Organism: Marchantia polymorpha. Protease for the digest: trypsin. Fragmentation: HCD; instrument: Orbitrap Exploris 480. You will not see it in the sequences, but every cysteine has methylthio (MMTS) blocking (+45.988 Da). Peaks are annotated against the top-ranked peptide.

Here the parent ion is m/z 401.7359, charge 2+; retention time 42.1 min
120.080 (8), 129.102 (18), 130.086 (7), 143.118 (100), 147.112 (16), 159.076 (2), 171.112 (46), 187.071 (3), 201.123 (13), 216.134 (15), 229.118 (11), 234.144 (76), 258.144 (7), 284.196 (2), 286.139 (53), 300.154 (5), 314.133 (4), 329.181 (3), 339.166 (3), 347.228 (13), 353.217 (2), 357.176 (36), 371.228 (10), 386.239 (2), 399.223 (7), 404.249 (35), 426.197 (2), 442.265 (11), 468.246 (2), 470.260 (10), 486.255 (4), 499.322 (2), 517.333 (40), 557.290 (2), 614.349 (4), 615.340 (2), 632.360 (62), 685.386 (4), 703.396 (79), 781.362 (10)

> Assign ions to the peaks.
143.12 a_2+
703.40 y_7+
234.14 y_2+
632.36 y_6+
286.14 b_3+
171.11 b_2+
517.33 y_5+
357.18 int. ADLG
404.25 y_4+
129.10 y_1-H2O+
147.11 y_1+
216.13 y_2-H2O+
347.23 y_3+
201.12 int. IS
229.12 int. DL
371.23 a_4+
258.14 a_3+
130.09 y_1-NH3+
399.22 b_4+
300.15 int. ADL
685.39 y_7-H2O+
614.35 y_6-H2O+
187.07 int. AD
284.20 int. LGI
499.32 y_5-H2O+
159.08 int. AD-CO
386.24 y_4-H2O+
615.34 y_6-NH3+

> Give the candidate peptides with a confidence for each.
VADLGISK - high, 99%

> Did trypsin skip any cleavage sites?
Missed cleavages: none.

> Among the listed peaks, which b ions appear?
b2, b3 and b4.

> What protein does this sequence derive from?
Protein kinase domain-containing protein (AXG93_4360s1330, A0A176W1D1), residues 708 to 715 (shared; other genes: 4).

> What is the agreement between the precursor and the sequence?
Computed m/z 401.7371, giving -3.0 ppm error.